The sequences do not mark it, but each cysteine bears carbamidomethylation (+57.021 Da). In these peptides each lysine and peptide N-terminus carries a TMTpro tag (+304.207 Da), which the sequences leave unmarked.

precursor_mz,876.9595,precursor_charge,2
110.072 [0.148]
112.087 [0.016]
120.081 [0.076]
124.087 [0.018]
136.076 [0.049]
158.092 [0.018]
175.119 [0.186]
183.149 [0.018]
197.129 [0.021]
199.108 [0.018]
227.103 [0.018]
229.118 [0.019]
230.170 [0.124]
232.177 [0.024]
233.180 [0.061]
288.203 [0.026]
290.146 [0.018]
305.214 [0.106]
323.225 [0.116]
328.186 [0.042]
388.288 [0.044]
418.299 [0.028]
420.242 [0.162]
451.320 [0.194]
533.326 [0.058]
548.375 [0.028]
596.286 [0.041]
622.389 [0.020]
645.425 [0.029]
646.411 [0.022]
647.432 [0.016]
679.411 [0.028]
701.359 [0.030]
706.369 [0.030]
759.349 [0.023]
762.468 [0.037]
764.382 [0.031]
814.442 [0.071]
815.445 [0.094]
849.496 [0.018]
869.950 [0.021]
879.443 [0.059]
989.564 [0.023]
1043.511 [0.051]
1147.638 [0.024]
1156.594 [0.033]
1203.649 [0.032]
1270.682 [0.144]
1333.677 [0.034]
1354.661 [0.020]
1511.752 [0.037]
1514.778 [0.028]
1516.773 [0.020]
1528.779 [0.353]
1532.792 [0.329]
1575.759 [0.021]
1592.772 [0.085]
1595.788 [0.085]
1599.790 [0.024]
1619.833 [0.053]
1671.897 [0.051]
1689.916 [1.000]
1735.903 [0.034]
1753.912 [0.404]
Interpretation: DLLNDISAGLM[Oxidation]DR - good
Precursor mass error: -0.2 ppm | Intensity explained: 16% | Bond coverage: 6 of 12 | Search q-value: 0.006 | Species: Python bivittatus | Observed mass: 1751.904 Da | Residues whose order the peaks leave open: N4-G9, L10-M11
Fragment annotation: 112.087 [imm(R-NH3)]; 158.092 [y1-NH3]; 175.119 [y1]; 290.146 [y2]; 305.214 [cleaved tag]; 420.242 [b1]; 533.326 [b2]; 646.411 [b3]; 701.359 [y7-CH4SO]; 814.442 [y8-CH4SO]; 1043.511 [y10-CH4SO]; 1156.594 [y11-CH4SO]; 1203.649 [b9]; 1333.677 [y12]

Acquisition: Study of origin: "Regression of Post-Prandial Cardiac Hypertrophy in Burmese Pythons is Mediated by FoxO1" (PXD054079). Organism(s): Python bivittatus. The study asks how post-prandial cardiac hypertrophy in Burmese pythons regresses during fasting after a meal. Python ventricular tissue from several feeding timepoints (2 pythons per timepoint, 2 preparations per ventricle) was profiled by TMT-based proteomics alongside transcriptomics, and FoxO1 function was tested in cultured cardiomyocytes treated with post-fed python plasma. The sample: material: heart ventricle tissue; mixed: pooled feeding timepoints (TMT multiplex). Cleavage enzyme: trypsin. Acquisition was done on Q Exactive HF-X. Charge deconvolution was applied to those fragments whose charge was readable.